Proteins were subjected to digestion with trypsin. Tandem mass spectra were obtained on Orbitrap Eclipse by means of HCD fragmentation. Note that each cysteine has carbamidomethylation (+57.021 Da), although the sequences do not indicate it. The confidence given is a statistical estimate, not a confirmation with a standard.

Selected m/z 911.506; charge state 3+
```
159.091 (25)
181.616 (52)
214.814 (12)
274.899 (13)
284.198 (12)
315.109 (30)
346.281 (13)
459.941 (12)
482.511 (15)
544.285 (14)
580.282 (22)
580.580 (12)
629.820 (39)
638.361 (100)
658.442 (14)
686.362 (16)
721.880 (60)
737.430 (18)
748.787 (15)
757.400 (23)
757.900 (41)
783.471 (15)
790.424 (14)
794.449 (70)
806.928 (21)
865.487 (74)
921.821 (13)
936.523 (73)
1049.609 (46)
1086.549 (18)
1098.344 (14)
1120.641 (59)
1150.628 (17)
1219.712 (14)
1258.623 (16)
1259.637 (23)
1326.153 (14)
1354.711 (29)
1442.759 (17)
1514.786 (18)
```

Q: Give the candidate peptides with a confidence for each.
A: EAIVEKICTDVLAAVALAAGVPHSGLK
Conf.: 0.99

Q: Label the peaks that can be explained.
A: 638.361 is y6 | 865.487 is y9 | 936.523 is y10 | 794.449 is y8 | 721.880 is b13²⁺ | 1120.641 is y12 | 1049.609 is y11 | 757.900 is b14²⁺ iso1 | 629.820 is b11²⁺ | 757.400 is b14²⁺ | 1259.637 is b11 iso1 | 580.282 is b10²⁺ | 806.928 is b15²⁺ | 737.430 is y7 | 1442.759 is b13 | 686.362 is b12²⁺ | 1258.623 is b11 | 1219.712 is y13 | 284.198 is internal-AIV

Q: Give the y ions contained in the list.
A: y6, y7, y8, y9, y10, y11, y12 and y13.

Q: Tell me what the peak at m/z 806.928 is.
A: m/z 806.928: b15²⁺, the first 15 residues (EAIVEKICTDVLAAV), charge 2+.

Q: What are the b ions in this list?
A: b10, b11, b12, b13, b14 and b15.